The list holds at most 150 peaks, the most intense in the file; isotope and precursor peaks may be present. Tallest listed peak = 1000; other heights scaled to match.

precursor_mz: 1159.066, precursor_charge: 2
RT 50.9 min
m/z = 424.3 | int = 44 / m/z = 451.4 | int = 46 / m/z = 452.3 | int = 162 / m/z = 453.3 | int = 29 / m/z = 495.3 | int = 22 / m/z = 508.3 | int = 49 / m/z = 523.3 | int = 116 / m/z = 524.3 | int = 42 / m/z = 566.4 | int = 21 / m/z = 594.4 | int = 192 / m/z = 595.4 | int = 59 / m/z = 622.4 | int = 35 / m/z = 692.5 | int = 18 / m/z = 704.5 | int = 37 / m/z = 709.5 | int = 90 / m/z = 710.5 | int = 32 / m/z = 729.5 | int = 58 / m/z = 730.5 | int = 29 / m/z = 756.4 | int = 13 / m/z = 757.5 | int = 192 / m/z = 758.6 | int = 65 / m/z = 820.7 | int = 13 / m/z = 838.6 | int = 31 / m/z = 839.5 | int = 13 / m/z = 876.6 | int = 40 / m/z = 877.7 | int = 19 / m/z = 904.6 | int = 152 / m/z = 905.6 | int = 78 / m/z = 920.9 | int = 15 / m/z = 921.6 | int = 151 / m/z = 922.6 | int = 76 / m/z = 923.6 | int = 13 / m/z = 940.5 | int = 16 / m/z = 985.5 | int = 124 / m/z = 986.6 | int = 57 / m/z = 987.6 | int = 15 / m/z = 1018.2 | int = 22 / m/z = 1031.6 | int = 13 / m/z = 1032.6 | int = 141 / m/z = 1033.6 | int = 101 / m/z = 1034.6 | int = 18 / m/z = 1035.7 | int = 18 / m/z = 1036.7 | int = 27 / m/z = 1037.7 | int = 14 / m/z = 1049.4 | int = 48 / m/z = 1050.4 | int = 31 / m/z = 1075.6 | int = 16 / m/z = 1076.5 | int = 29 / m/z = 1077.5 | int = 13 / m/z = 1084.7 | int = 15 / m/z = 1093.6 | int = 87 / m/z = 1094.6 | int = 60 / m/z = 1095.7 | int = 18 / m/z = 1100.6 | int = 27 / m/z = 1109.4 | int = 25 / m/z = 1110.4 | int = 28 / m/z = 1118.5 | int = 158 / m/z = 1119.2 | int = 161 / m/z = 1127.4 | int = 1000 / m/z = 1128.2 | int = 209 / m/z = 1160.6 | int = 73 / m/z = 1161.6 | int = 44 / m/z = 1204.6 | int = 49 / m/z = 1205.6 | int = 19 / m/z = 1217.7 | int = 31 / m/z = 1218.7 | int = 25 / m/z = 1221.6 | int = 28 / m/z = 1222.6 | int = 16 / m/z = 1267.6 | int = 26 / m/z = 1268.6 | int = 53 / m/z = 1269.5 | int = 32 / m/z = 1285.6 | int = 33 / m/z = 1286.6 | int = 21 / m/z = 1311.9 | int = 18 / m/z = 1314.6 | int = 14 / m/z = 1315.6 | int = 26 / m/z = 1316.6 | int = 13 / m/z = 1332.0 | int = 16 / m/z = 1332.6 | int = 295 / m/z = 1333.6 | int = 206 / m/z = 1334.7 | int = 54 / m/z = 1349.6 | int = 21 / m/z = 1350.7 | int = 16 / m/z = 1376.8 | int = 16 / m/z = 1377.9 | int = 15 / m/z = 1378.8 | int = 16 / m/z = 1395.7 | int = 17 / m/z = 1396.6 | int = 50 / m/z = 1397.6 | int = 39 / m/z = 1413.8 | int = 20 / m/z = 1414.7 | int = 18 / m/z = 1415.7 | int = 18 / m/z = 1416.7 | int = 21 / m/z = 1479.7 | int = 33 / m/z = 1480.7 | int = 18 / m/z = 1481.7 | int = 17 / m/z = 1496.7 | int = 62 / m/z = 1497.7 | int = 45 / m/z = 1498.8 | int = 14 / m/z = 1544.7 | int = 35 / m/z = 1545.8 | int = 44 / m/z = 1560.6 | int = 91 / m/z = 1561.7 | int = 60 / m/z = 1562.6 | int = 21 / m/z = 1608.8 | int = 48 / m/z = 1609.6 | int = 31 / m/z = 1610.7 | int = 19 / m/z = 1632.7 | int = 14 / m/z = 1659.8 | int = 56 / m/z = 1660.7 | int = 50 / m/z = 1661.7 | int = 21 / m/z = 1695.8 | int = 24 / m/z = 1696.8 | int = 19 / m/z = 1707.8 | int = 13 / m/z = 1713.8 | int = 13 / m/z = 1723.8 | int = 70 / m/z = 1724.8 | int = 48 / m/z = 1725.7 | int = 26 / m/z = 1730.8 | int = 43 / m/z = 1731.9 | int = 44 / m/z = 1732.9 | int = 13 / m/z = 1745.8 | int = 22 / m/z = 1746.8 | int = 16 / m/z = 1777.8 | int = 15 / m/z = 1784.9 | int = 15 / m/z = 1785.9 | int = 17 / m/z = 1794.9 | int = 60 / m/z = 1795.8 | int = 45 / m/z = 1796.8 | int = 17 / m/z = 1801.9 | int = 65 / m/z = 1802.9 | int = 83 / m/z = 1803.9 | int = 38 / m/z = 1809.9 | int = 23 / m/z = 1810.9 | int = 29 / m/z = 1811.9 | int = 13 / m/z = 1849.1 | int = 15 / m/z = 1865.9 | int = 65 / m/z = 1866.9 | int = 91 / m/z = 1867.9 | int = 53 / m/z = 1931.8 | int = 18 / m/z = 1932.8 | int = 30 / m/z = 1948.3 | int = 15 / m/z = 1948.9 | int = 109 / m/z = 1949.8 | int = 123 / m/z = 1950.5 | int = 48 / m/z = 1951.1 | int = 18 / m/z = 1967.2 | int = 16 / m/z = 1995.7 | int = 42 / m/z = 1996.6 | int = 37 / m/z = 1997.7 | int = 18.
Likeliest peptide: [+304.2054]-FAAYFQQGDM[+15.9949]ESNGK[+304.2054] (0.99)
Formula: C88[13C]14H153N25[15N]2O32S
Calculated mass: 2316.1306 Da
Backbone bonds with an ion: 13 of 14
Protein match: Glucose-6-phosphate isomerase (Gpi, Q6P6V0)
Residues: 348-362
Observed mass: 2316.117 Da
Order taken from the database: Q7-G8
Explained peaks:
424.3,a1
451.4,y1
452.3,b1
453.3,b1+i
495.3,a2
508.3,y2
523.3,b2
524.3,b2+i
566.4,a3
594.4,b3
595.4,b3+i
622.4,y3
709.5,y4
710.5,y4+i
729.5,a4
757.5,b4
758.6,b4+i
838.6,y5
839.5,y5+i
876.6,a5
904.6,b5
905.6,b5+i
985.5,y6
986.6,y6+i
1032.6,b6
1033.6,b6+i
1100.6,y7
1217.7,b8
1218.7,b8+i
1267.6,y9-H2O
1268.6,y9-NH3
1269.5,y9-NH3+i
1285.6,y9
1286.6,y9+i
1315.6,b9-NH3
1316.6,b9-NH3+i
1332.6,b9
1333.6,b9+i
1396.6,y10-NH3
1397.6,y10-NH3+i
1413.8,y10
1414.7,y10+i
1479.7,b10
1480.7,b10+i
1560.6,y11
1561.7,y11+i
1608.8,b11
1609.6,b11+i
1695.8,b12
1696.8,b12+i
1723.8,y12
1724.8,y12+i
1794.9,y13
1795.8,y13+i
1809.9,b13
1810.9,b13+i
1865.9,y14
1866.9,b14
1867.9,b14+i

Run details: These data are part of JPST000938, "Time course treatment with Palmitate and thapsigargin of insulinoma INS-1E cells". Organism(s): Rattus rattus. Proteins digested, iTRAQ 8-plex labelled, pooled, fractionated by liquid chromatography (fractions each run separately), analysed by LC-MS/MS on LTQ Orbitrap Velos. Conditions of this sample: material: INS-1E insulinoma cells; strain: INS-1E. Protease: trypsin. Fragmentation was carried out by CID, with LTQ Orbitrap Velos as the instrument. The fragment scans are low resolution (about ±0.5 m/z).